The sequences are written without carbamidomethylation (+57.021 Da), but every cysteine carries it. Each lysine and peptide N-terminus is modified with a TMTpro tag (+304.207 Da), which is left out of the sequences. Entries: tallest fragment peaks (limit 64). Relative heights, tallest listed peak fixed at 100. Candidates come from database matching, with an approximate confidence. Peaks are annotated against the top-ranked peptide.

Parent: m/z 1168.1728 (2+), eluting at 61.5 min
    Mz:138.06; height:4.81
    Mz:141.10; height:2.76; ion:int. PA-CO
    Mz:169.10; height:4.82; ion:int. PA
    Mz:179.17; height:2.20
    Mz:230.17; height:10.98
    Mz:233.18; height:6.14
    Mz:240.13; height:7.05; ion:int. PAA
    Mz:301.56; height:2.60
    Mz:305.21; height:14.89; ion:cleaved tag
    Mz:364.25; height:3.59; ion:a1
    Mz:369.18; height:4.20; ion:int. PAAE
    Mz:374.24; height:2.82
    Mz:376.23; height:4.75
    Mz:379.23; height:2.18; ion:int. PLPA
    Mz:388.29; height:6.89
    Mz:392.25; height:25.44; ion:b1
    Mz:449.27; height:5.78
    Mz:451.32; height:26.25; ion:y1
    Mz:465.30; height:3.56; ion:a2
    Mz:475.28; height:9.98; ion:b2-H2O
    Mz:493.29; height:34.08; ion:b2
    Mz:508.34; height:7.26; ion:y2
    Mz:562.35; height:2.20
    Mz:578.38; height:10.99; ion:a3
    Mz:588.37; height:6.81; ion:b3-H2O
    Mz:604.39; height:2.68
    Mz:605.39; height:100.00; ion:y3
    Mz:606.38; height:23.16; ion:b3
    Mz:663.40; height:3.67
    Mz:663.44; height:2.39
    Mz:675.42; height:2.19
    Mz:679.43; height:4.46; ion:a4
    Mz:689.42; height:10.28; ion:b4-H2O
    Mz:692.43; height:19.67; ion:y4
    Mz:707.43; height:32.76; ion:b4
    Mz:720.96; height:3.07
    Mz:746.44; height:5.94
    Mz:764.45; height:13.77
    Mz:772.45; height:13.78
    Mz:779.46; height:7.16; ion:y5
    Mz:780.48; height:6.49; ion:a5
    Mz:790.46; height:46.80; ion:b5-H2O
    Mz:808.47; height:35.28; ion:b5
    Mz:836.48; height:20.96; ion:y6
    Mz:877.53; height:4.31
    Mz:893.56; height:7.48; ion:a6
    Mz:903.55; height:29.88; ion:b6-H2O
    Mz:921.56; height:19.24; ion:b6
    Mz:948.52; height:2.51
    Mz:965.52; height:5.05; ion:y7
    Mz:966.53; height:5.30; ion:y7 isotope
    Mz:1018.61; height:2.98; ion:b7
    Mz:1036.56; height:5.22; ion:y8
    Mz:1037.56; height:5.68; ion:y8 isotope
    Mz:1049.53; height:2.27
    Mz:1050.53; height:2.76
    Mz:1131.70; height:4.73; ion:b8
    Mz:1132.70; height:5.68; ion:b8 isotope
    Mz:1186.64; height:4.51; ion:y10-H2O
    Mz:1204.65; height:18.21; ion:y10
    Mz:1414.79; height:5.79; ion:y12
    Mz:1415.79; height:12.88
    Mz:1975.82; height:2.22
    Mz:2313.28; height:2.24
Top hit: STLTTLPLPAAEGSSPGK
Confidence: 99%
Alternatives: nothing close
PTMs: only the fixed ones; Monoisotopic mass: 2334.3292 Da; Mass error: +0.8 ppm; Matched intensity: 82%; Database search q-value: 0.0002; Protein: Macrophage immunometabolism regulator (Macir, A6JR86)

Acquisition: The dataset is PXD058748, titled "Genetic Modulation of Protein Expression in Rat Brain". The sample was sourced from Rattus norvegicus. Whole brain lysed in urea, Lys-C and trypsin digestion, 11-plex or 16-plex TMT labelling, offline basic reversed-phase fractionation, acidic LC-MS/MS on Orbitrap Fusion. Conditions of this sample: material: whole brain. Protease for the digest: trypsin. Instrument: Orbitrap Fusion; fragmentation: HCD.